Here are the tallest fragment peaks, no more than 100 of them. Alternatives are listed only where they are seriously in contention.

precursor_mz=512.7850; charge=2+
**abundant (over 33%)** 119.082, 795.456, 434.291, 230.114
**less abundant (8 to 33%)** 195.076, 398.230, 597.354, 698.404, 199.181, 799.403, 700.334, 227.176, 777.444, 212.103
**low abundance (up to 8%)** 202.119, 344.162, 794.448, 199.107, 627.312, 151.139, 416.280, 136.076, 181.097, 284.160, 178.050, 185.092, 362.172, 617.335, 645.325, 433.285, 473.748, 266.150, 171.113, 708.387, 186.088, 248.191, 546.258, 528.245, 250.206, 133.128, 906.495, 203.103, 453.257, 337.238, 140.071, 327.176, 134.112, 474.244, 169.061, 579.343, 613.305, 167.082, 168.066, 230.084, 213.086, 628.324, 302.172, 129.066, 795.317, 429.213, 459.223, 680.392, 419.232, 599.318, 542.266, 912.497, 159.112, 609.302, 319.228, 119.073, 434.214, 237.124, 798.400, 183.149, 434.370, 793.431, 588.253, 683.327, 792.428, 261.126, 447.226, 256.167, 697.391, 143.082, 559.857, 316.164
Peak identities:
151.139  y1
250.206  y2
337.238  y3
434.291  y4
597.354  y5
698.404  y6
795.456  y7
398.230  y7(2+)
230.114  b2
133.128  y1-H2O
134.112  y1-NH3
319.228  y3-H2O
416.280  y4-H2O
579.343  y5-H2O
680.392  y6-H2O
777.444  y7-H2O
906.495  y8-NH3
453.257  y8-H2O(2+)
212.103  b2-H2O
213.086  b2-NH3
202.119  a2
167.082  int(PS-H2O)
171.113  int(PT-CO)
181.097  int(PT-H2O)
185.092  int(PS)
199.107  int(PT)
266.150  int(PSV-H2O)
284.160  int(PSV)
344.162  int(PTY-H2O)
362.172  int(PTY)
447.226  int(YPSV)
459.223  int(PTYP)
546.258  int(PTYPS)
645.325  int(PTYPSV)
136.076  Y immonium
Candidate: TQPTYPSVK[Label:2H(4)] [confident, 99%]
Modified residues: a SILAC label on K9
Chemical formula: C46H69[2H]4N11O15
Precursor mass error: +1.5 ppm
Intensity explained: 58%
Cleavages seen: 7 of 8
Protein: NF-kappa-B-repressing factor (NKRF, O15226)
Taxon: Homo sapiens
Neutral mass: 1023.555 Da

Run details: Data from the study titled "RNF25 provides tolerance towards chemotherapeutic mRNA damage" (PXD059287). The sample originates from Homo sapiens. Digestion was done with trypsin. Spectra were acquired by HCD fragmentation; the instrument was Q Exactive Plus.